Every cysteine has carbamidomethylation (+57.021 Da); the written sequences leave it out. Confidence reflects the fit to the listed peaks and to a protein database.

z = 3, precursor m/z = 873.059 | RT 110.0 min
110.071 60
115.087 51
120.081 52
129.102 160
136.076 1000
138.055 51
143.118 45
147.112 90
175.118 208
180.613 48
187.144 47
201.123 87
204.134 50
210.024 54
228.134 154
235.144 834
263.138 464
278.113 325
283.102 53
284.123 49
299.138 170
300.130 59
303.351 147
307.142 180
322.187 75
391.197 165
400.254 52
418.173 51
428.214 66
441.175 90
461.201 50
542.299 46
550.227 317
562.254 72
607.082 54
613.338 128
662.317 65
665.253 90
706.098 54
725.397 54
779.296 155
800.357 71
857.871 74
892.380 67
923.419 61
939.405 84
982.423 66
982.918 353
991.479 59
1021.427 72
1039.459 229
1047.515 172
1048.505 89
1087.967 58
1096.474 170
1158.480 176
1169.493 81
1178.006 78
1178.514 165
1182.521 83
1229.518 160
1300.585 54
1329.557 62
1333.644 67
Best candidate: VYYNLSYDELQAHEINN[Deamidated]NECK
ID confidence: 95%
Next best: none
Elemental formula: C113H165N29O41S
Calculated mass: 2616.1438 Da
Share of listed intensity explained: 71%
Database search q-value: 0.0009
Residues whose order the peaks leave open: V1-Y2, E9-Q11, N18-E19
Ions assigned: y1 (147.112); y2 (307.142); y4 (550.227); y5 (665.253); y6 (779.296); y7 (892.380); y8 (1021.427); y9 (1158.480); y10 (1229.518); y13++ (800.357); y14++ (857.871); y15++ (939.405); y16++ (982.918); y17++ (1039.459); y18++ (1096.474); y19++ (1178.006); b2 (263.138); y1-H2O (129.102); y3-H2O (418.173); y18-NH3++ (1087.967); y19-NH3++ (1169.493); a2 (235.144); internal LS (201.123); internal NL (228.134); internal YN (278.113); internal YNL (391.197); internal YYN (441.175); H immonium (110.071); Y immonium (136.076); y19++ iso1 (1178.514)

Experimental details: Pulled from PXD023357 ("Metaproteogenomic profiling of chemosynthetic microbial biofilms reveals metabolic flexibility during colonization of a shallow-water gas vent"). The proteins had been digested by trypsin.